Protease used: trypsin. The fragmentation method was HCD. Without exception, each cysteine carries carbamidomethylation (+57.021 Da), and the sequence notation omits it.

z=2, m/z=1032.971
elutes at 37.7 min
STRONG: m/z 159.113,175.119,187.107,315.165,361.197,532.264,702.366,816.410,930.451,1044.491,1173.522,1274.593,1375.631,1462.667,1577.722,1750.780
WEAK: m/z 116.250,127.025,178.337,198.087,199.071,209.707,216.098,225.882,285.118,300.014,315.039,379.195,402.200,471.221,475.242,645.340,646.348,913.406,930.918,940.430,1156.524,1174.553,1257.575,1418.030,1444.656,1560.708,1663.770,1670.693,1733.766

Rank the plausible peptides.
1. SVQSSNSTTENNNGLGNWR 0.99

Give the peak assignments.
159.113 = a2, 175.119 = y1, 187.107 = b2, 198.087 = internal-QS-H2O, 216.098 = internal-QS, 315.165 = b3, 361.197 = y2, 402.200 = b4, 471.221 = b5-H2O, 475.242 = y3, 532.264 = y4, 645.340 = y5, 702.366 = y6, 816.410 = y7, 930.451 = y8, 930.918 = y17-H2O^2, 1044.491 = y9, 1156.524 = y10-NH3, 1173.522 = y10, 1257.575 = y11-NH3, 1274.593 = y11, 1375.631 = y12, 1444.656 = y13-H2O, 1462.667 = y13, 1733.766 = y16-NH3, 1750.780 = y16

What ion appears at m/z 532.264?
At m/z 532.264: y4, corresponding to the last 4 residues (GNWR), charge 1+.

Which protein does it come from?
Trinucleotide repeat-containing gene 6B protein (TNRC6B, Q9UPQ9), residues 267 to 285.